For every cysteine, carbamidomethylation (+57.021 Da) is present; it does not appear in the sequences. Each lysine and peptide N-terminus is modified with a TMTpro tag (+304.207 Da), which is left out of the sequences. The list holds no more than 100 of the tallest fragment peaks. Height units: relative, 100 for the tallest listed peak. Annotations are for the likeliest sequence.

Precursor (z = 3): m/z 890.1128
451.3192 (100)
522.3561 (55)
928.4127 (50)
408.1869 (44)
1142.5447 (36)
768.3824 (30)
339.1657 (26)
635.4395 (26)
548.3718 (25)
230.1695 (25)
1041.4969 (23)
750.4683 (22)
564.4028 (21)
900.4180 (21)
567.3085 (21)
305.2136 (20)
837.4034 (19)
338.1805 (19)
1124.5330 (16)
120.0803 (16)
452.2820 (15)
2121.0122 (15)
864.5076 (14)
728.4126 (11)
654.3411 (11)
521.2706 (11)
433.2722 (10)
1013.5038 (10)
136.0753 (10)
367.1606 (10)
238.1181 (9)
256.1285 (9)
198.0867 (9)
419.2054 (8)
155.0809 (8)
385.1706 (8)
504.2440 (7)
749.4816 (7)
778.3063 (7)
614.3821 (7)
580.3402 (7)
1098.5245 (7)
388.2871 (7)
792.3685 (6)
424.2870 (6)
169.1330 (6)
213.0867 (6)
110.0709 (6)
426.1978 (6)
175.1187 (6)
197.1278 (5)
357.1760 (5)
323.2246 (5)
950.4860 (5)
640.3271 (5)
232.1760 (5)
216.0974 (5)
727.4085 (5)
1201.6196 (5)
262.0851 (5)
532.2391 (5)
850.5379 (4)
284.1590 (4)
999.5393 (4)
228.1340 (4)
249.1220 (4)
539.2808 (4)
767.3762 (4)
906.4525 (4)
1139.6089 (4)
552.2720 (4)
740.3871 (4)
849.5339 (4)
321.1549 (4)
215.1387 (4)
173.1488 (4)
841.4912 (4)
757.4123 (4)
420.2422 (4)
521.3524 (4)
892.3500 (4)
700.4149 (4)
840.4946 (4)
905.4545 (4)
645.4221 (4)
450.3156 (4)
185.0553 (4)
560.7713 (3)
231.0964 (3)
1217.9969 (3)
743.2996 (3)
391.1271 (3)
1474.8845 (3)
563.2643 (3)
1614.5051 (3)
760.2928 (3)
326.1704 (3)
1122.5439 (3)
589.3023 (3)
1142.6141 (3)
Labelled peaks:
| m/z | ion |
|---|---|
| 451.32 | y1 +K |
| 522.36 | y2 +A |
| 635.44 | y3 +L |
| 749.48 | y4 +N |
| 864.51 | y5 +D |
| 1142.61 | y7 +FM |
| 452.28 | b1 +F |
| 567.31 | b2 +D |
| 654.34 | b3 +S |
| 768.38 | b4 +N |
| 928.41 | b5 +C |
| 1041.50 | b6 +I |
| 1142.54 | b7 +T |
| 1124.53 | b7-H2O |
| 424.29 | a1 |
| 740.39 | a4 |
| 900.42 | a5 |
| 1013.50 | a6 |
| 238.12 | internal-TPG-H2O |
| 256.13 | internal-TPG |
| 357.18 | internal-TPGT |
| 385.17 | internal-PGTE |
| 532.24 | internal-PGTEF |
| 120.08 | imm F |
| 305.21 | whole tag |
Plausible peptides:
#1 FDSNCITPGTEFMDNLAK | secure
Modified residues: only the fixed ones
Calculated mass: 2667.3170 Da
Mass error: -0.1 ppm
Cleavages seen: 13 of 17
Source protein: 5'-3' exoribonuclease 2 (Xrn2, Q9DBR1)
Location: 155-172
Organism: Mus musculus
Order taken from the database: P8-E11, F12-M13

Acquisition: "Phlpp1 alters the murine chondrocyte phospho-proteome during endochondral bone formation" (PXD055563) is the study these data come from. Species sampled: Mus musculus. Recorded for this sample: material: chondrocytes; extract: total protein (unenriched); fraction: 04. The proteins had been digested by trypsin. Acquisition was done on Orbitrap Fusion Lumos.